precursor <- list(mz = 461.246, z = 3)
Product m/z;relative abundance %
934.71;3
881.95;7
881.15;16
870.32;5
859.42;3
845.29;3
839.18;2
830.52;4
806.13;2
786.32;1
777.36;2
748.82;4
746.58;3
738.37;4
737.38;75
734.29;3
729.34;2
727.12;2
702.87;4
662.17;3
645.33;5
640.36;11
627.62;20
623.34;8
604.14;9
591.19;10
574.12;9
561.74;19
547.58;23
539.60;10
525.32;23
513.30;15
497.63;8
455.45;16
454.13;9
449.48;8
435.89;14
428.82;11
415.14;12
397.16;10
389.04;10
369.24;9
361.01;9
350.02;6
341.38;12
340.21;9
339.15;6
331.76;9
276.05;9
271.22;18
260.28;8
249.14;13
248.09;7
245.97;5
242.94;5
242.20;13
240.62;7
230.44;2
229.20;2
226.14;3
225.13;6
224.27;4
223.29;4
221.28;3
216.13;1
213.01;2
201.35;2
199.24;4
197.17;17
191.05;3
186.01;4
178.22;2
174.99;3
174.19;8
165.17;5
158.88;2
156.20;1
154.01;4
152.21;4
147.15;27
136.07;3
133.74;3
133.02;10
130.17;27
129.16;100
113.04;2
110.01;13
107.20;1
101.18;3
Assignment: KLDC[Carbamidomethyl]KPDQHLK [confident]
Chemical formula: C59H100N18O18S | Theoretical neutral mass: 1380.7184 Da | Matched intensity: 48% | Measured neutral mass: 1380.716 Da
Annotated peaks: 101.18 a1; 110.01 imm(H); 129.16 y1-H2O; 147.15 y1; 224.27 b2-H2O; 225.13 b2-NH3; 242.20 b2; 260.28 y2; 340.21 b3-NH3; 369.24 y6++; 397.16 y3; 455.45 prec-H2O+++; 513.30 y8++; 525.32 y4; 561.74 b9++ or y9-H2O++; 623.34 y5-NH3; 627.62 y10++; 640.36 y5; 645.33 b5; 737.38 y6; 738.37 y6 isotope

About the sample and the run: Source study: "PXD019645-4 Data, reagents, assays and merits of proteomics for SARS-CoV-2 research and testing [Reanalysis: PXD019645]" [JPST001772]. Enzyme: trypsin. The data come from Orbitrap Fusion Lumos. MS2 resolution: low (0.5 m/z tolerance).